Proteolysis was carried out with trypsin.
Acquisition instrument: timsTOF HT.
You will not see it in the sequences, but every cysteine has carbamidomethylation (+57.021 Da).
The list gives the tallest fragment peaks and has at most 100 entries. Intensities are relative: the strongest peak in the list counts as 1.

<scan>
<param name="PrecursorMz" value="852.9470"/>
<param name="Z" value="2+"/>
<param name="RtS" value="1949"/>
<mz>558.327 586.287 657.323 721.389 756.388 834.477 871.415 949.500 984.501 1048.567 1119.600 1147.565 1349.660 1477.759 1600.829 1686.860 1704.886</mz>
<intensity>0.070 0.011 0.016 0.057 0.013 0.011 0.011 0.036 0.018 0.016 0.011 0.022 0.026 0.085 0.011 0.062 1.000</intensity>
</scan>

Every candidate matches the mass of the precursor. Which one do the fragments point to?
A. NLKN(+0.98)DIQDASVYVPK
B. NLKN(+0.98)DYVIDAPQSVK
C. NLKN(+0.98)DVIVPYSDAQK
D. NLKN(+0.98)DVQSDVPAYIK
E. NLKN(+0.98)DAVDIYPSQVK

NLKN(+0.98)DAVDIYPSQVK, labeled E. Matched b and y ions: 4 for A, 6 for B, 4 for C, 4 for D and 14 for E.

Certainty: probable
Peak identities: 558.33 is y5; 721.39 is y6; 834.48 is y7; 949.50 is y8; 1048.57 is y9; 1119.60 is y10; 1349.66 is y12; 1477.76 is y13; 586.29 is b5; 657.32 is b6; 756.39 is b7; 871.42 is b8; 984.50 is b9; 1147.57 is b10; 1704.89 is prec